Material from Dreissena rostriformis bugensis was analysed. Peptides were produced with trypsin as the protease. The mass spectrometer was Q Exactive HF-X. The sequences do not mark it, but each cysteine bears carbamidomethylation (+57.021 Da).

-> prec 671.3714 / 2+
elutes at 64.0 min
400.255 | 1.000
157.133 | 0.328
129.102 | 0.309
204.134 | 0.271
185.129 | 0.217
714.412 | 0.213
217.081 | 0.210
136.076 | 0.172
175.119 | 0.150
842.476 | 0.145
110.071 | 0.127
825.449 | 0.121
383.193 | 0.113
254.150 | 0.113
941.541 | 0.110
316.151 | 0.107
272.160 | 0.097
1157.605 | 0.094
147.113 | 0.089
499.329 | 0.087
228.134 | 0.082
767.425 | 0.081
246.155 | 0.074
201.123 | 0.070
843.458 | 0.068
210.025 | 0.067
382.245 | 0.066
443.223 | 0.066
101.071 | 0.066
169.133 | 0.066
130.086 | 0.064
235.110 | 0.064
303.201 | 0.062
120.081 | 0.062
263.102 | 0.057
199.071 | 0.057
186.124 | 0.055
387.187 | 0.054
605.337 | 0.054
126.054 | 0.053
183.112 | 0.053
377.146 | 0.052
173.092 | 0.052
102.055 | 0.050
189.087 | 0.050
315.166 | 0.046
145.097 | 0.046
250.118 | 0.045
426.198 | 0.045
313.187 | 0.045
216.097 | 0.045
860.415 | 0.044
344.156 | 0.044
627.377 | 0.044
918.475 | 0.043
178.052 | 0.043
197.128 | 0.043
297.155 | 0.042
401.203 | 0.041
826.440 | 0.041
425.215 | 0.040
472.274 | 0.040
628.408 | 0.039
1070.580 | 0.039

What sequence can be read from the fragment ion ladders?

Precursor: m/z 671.3714; charge: 2+; neutral mass: 1340.728 Da.

Take water plus a proton (19.018) as the start and read the y series from the C-terminus:
y1 147.113: +128.095 = K
y2 204.134: +57.021 = G
y3 303.201: +99.067 = V
y4 400.255: +97.054 = P
y5 499.329: +99.074 = V
y6 627.377: +128.048 = Q
y7 714.412: +87.035 = S
y8 842.476: +128.064 = Q
y9 941.541: +99.065 = V
y10 1070.580: +129.039 = E
y11 1157.605: +87.025 = S
What is left from the last y ion to MH+: 184.13 = possibly A + L/I (order not shown)

In the b series, reading runs from the N-terminus and begins at a proton (1.007):
b2 185.129: +184.122 = possibly A + L/I (order not shown)
b3 272.160: +87.031 = S
b4 401.203: +129.043 = E

What the steps support is [184.122 Da]SEVQSQVPVGK; they leave the rest open.

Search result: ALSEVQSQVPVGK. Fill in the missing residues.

AL weighs 184.121, for the gap of 184.122.
The peptide's calculated mass is 1340.730 Da.

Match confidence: 99%
Fragment matches: [(101.071, "Imm-Q"), (102.055, "Imm-E"), (129.102, "y1-H2O"), (130.086, "y1-NH3"), (147.113, "y1"), (157.133, "a2"), (169.133, "int(VP-CO)"), (183.112, "int(LS-H2O)"), (185.129, "b2"), (186.124, "y2-H2O"), (189.087, "int(SE-CO)"), (197.128, "int(VP)"), (199.071, "int(SE-H2O)"), (201.123, "int(LS)"), (204.134, "y2"), (216.097, "int(QS)"), (217.081, "int(SE)"), (228.134, "int(VQ)"), (254.150, "b3-H2O"), (272.160, "b3"), (297.155, "int(VQS-H2O)"), (303.201, "y3"), (315.166, "int(VQS)"), (316.151, "int(SEV)"), (344.156, "int(QSQ)"), (382.245, "y4-H2O"), (383.193, "b4-H2O"), (400.255, "y4"), (401.203, "b4"), (443.223, "int(VQSQ)"), (499.329, "y5"), (627.377, "y6"), (714.412, "y7"), (825.449, "y8-NH3"), (842.476, "y8"), (941.541, "y9"), (1070.580, "y10"), (1157.605, "y11")]